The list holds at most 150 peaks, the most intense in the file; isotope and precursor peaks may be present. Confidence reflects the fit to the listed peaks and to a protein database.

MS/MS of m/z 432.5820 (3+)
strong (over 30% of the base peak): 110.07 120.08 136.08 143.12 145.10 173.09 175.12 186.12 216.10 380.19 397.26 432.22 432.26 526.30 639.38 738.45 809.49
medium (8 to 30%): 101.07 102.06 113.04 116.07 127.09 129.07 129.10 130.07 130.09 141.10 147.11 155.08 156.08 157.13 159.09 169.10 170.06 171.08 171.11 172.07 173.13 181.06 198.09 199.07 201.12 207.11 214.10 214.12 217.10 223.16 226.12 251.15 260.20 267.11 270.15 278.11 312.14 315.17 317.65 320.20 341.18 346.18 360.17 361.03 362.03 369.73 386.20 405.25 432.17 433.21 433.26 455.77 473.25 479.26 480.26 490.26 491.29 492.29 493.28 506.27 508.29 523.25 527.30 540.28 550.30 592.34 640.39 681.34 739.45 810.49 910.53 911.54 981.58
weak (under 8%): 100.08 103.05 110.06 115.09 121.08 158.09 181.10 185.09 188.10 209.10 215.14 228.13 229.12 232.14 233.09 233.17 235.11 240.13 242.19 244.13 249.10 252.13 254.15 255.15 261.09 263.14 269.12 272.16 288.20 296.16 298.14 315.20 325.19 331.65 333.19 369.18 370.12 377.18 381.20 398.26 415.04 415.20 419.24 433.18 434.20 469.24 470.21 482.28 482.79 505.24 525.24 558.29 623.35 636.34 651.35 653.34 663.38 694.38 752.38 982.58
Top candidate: TNVATAVLEHIK - high, 99%
Modified residues: none
Molecular formula: C57H98N16O18
Calculated monoisotopic mass: 1294.7245 Da
Precursor error: -0.3 ppm
Bond coverage: 10 of 11
Protein: Sec1 family domain-containing protein 1 (SCFD1, Q8WVM8)
Residues: 403-414
Organism: Homo sapiens
Observed mass: 1294.724 Da
Order not shown by the fragments: T1-N2
Peak labels: imm(E) 102.06, imm(H) 110.07, y1-H2O 129.10, y1-NH3 130.09, y1 147.11, a2 188.10, b2-H2O 198.09, b2-NH3 199.07, b2 216.10, b2 M+1 217.10, int(ATA-H2O) 226.12, y2-H2O 242.19, int(ATA) 244.13, int(VAT-H2O) 254.15, y2 260.20, int(VAT) 272.16, b3-NH3 298.14, b3 315.17, y5^2 320.20, b4-NH3 369.18, y6^2 369.73, int(LEH) 380.19, int(LEH) M+1 381.20, b4 386.20, y3 397.26, y3 M+1 398.26, y7^2 405.25, y8^2 455.77, b5-H2O 469.24, int(VLEH) 479.26, y9-H2O^2 482.28, y9-H2O^2 M+1 482.79, y9^2 491.29, int(LEHI) 493.28, y4-H2O 508.29, y4 526.30, y4 M+1 527.30, b6-H2O 540.28, b6 558.29, y5 639.38, y5 M+1 640.39, y6 738.45, y6 M+1 739.45, y7 809.49, y7 M+1 810.49, y8 910.53, y8 M+1 911.54, y9 981.58, y9 M+1 982.58

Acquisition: The sample was sourced from Homo sapiens. Recorded for this sample: material: bladder tissue; method: LC-MS/MS, Q Exactive HF. The experiment used HCD for fragmentation.